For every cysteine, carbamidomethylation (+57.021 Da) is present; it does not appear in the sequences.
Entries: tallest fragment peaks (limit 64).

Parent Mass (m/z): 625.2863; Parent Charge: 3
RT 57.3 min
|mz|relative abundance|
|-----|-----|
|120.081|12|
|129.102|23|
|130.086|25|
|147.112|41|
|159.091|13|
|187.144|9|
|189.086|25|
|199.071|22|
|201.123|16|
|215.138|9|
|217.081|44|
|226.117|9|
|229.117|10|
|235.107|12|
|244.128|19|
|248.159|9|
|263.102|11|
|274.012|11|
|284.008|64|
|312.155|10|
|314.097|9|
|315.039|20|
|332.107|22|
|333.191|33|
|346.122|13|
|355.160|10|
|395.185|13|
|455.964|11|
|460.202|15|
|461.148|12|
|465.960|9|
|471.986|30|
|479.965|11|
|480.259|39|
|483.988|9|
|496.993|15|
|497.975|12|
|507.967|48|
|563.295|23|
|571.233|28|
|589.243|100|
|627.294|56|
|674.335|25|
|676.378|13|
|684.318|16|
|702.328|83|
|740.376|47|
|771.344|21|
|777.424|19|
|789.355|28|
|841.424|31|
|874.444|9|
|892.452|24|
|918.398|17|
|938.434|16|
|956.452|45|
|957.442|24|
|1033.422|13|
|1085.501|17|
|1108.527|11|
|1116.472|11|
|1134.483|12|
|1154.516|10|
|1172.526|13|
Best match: KDSEEISEDTLM(+15.99)FWK
Posterior probability: 99%
Next best: none in contention
Molecular formula: C82H124N18O30S
Mass error: -4.3 ppm
Intensity explained: 75%
Protein match: Glucocorticoid modulatory element-binding protein 1 (GMEB1, Q9Y692)
Location: 247-261
Taxon: Homo sapiens
Order not shown by the fragments: K1-D2, S3-E4
Fragment annotation:
120.081: immonium F
129.102: y1-H2O
130.086: y1-NH3
147.112: y1
159.091: immonium W
187.144: internal TL-CO
189.086: internal SE-CO
199.071: internal SE-H2O
201.123: internal IS
215.138: internal TL
217.081: internal SE
226.117: b2-H2O
244.128: b2
314.097: internal DSE-H2O
332.107: internal DSE
333.191: y2
346.122: internal SEE
395.185: b7 2+
460.202: b4
461.148: internal DSEE
480.259: y3
563.295: y4-CH4SO
571.233: b5-H2O
589.243: b5
627.294: y4
674.335: a6
676.378: y5-CH4SO
684.318: b6-H2O
702.328: b6
740.376: y5
777.424: y6-CH4SO
789.355: b7
841.424: y6
892.452: y7-CH4SO
918.398: b8
938.434: y7-H2O
956.452: y7
1033.422: b9
1085.501: y8
1108.527: y9-CH4SO
1116.472: b10-H2O
1134.483: b10
1154.516: y9-H2O
1172.526: y9

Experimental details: Sampled organism(s): Homo sapiens. Digestion enzyme: trypsin. How were the ions fragmented? By HCD.